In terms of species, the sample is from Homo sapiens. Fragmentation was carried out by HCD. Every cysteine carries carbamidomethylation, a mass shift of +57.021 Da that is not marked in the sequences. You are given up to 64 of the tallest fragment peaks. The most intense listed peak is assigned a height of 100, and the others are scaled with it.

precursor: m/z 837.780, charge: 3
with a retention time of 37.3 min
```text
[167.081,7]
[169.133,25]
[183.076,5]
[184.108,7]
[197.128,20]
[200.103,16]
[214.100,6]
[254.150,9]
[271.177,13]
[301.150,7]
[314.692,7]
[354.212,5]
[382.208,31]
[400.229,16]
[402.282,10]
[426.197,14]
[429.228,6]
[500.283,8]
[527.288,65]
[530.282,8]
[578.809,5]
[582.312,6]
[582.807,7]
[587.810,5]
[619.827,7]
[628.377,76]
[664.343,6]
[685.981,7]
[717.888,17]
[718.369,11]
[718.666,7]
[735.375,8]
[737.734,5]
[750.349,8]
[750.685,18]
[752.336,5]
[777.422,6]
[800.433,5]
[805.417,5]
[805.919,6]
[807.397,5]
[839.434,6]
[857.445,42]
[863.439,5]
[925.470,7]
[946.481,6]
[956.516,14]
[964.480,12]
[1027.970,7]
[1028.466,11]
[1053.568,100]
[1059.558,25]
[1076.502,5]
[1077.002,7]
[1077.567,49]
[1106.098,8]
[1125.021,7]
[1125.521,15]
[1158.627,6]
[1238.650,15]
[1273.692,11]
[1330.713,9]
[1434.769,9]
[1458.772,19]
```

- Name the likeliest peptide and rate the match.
  AQTPSHLGATLPVGQPVGGDPEVRK [secure, 99%]

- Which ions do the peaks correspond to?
  169.133 int(PV-CO), 183.076 b2-NH3, 197.128 int(PV), 200.103 b2, 254.150 int(PVG), 301.150 b3, 314.692 y5^2, 382.208 int(PVGQ), 402.282 y3, 426.197 int(PVGGD), 429.228 y8^2, 527.288 y10^2, 530.282 b11-H2O^2, 578.809 b12-H2O^2, 582.312 y11-H2O^2, 582.807 y11-NH3^2, 587.810 b12^2, 619.827 y12^2, 628.377 y5, 717.888 y14^2, 735.375 b7, 737.734 y22^3, 800.433 y7, 839.434 y8-H2O, 857.445 y8, 863.439 b9, 946.481 b10-H2O, 956.516 y9, 964.480 b10, 1053.568 y10, 1059.558 b11-H2O, 1077.567 b11, 1106.098 y22^2, 1238.650 y12, 1273.692 b13, 1330.713 b14, 1434.769 y14, 1458.772 b15